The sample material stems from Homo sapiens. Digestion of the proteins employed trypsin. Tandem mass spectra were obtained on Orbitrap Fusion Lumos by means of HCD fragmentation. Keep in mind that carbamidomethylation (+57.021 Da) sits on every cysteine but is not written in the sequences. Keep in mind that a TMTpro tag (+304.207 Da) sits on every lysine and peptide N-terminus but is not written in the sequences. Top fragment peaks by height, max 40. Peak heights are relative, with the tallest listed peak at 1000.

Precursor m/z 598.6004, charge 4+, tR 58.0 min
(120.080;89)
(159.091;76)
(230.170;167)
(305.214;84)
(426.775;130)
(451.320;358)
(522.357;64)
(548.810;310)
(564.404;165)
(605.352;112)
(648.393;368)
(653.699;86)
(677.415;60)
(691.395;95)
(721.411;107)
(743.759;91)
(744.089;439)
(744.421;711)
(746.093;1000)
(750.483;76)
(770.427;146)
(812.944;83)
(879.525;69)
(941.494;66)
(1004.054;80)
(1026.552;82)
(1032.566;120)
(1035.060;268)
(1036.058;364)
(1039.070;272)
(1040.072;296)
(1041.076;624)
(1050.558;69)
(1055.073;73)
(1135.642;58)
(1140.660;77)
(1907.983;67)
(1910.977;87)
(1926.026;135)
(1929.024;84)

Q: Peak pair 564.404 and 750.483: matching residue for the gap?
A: Spacing 186.079 -> tryptophan (W), residue mass 186.079.

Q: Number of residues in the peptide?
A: 11 amino acid residues.

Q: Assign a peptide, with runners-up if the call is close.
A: KDEDLFREWLK - 0.99

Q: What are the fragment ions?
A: [(120.080, "immonium F"), (159.091, "immonium W"), (305.214, "intact tag"), (426.775, "b2++"), (451.320, "y1+"), (548.810, "b4++"), (564.404, "y2+"), (605.352, "b5++"), (648.393, "y7++"), (750.483, "y3+"), (770.427, "y9++"), (812.944, "b8-NH3++"), (879.525, "y4+")]

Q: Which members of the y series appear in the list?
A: y1, y2, y3, y4, y7 and y9.

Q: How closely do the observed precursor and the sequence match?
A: The calculated value is m/z 598.6018, and the resulting error is -2.3 ppm.